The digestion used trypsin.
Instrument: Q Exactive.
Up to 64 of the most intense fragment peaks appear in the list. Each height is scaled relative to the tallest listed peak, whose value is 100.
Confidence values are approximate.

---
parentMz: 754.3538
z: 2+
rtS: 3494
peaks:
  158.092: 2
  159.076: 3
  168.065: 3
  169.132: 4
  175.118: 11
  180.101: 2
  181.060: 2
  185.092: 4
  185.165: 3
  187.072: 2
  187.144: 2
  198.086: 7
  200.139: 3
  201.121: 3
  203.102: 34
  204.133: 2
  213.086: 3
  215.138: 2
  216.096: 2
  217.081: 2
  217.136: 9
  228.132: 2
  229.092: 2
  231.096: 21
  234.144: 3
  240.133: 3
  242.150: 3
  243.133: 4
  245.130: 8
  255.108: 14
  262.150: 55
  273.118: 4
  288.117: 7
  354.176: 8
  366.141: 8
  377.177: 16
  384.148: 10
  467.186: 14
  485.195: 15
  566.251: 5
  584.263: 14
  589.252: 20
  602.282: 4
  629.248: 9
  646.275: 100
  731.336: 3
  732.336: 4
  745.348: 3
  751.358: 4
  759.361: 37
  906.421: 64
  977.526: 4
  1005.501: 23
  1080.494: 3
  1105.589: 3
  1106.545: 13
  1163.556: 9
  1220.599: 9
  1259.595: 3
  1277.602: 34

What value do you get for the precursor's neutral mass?
The neutral mass is 1506.693 Da, from (m/z − 1.00728) × 2.

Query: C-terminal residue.
R = arginine.

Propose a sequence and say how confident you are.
{"TEGGGTVFIGPDDSR": "secure, 99%"}

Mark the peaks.
  158.09 y1-17
  159.08 int(GT)
  175.12 y1
  187.07 int(EG)
  198.09 int(GGT-18)
  201.12 int(TV)
  203.10 a2
  213.09 b2-18
  216.10 int(GGT)
  231.10 b2
  262.15 y2
  273.12 int(GGGT)
  288.12 b3
  377.18 y3
  384.15 b5-18
  485.20 b6-18
  584.26 b7-18
  589.25 y5
  602.28 b7
  629.25 y6-17
  646.28 y6
  731.34 b8-18
  745.35 prec-18^2
  759.36 y7
  906.42 y8
  1005.50 y9
  1106.55 y10
  1163.56 y11
  1220.60 y12
  1259.60 y13-18
  1277.60 y13

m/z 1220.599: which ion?
The ion observed at m/z 1220.599 is y12. It represents the last 12 residues (GGTVFIGPDDSR), charge 1+.

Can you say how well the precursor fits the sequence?
-1.3 ppm, based on a calculated m/z of 754.3548.

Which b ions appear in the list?
b2, b3 and b7.